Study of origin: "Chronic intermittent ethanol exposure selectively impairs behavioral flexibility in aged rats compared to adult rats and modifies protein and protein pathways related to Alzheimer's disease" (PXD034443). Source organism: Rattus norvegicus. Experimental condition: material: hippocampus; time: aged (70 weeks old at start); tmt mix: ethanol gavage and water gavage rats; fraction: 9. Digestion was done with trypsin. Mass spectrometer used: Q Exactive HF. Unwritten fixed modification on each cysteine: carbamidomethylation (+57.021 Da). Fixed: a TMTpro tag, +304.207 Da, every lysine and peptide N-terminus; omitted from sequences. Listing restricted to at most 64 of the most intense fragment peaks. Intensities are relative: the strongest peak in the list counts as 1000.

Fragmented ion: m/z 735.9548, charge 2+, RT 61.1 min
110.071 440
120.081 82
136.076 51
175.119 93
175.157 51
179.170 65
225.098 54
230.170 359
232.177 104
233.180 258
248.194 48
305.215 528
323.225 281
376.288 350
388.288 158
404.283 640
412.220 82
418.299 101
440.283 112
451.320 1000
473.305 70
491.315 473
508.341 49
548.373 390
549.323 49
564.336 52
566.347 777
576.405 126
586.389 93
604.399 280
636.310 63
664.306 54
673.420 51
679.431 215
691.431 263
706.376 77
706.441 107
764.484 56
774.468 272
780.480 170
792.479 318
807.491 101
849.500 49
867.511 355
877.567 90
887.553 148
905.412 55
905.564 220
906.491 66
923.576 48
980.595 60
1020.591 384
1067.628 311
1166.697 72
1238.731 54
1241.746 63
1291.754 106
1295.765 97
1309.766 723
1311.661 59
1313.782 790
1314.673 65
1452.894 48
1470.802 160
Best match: VSISTLN(deam)K
P(correct): 0.99
Other candidates: n/a
Chemical formula: C53[13C]14H117N11[15N]4O20
Theoretical neutral mass: 1469.8950 Da
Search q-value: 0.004
Organism: Rattus norvegicus
Measured neutral mass: 1469.895 Da
Residues the ladder does not order: none
Fragment annotation: {"305.215": "whole tag", "376.288": "a1", "404.283": "b1", "451.320": "y1", "473.305": "b2-H2O", "491.315": "b2", "549.323": "y2-NH3", "566.347": "y2", "576.405": "a3", "586.389": "b3-H2O", "604.399": "b3", "673.420": "b4-H2O", "679.431": "y3", "691.431": "b4", "764.484": "a5", "774.468": "b5-H2O", "780.480": "y4", "792.479": "b5", "849.500": "y5-H2O", "867.511": "y5", "877.567": "a6", "887.553": "b6-H2O", "905.564": "b6", "980.595": "y6", "1020.591": "b7", "1067.628": "y7"}